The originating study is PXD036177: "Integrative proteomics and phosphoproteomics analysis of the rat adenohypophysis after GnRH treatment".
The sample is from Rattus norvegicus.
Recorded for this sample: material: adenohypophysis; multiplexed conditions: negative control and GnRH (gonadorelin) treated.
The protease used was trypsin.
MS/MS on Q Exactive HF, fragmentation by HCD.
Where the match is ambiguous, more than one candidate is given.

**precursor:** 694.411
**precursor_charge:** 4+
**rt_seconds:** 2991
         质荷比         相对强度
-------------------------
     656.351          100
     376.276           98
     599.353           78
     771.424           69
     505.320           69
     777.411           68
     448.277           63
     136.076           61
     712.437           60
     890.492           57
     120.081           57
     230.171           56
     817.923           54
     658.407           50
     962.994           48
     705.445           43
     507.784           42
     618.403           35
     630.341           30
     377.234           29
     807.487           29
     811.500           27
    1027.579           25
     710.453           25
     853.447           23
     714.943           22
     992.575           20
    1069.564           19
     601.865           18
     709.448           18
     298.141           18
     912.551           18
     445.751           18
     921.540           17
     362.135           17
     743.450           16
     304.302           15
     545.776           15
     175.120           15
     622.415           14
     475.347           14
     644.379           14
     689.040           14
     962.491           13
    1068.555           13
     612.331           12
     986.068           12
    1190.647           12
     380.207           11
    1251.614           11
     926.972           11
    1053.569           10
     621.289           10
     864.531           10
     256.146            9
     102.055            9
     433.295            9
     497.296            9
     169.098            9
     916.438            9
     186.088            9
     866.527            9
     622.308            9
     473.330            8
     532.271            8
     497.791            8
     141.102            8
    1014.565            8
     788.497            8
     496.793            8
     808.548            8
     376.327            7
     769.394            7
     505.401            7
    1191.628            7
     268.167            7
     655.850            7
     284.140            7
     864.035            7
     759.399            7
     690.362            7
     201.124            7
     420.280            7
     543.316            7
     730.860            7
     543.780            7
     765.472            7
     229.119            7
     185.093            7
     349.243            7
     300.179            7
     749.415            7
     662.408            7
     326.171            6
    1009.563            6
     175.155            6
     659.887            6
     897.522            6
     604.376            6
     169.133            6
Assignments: {"E immonium": 102.055, "whole tag": 230.171, "y1": 376.276, "y2": 505.320, "b7++": 601.865, "y3": 618.403, "b8++": 658.407, "y4": 705.445, "b9++": 714.943, "b10++": 743.450, "b11++": 807.487, "b12++": 864.035, "b12++ 13C": 864.531, "b13-H2O++": 912.551, "b13++": 921.540, "b14++": 986.068}
Candidates, best first:
* [TMT6plex]-SK[TMT6plex]TELQGLIGQLDEVSLEK[TMT6plex] - 99%
Calculated monoisotopic mass: 2773.6046 Da; Bonds covered: 12 of 18; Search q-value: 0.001; Source protein: BAG family molecular chaperone regulator 5 (Bag5, Q5QJC9); Position in protein: 306-324; Taxon: Rattus norvegicus; Neutral mass: 2773.615 Da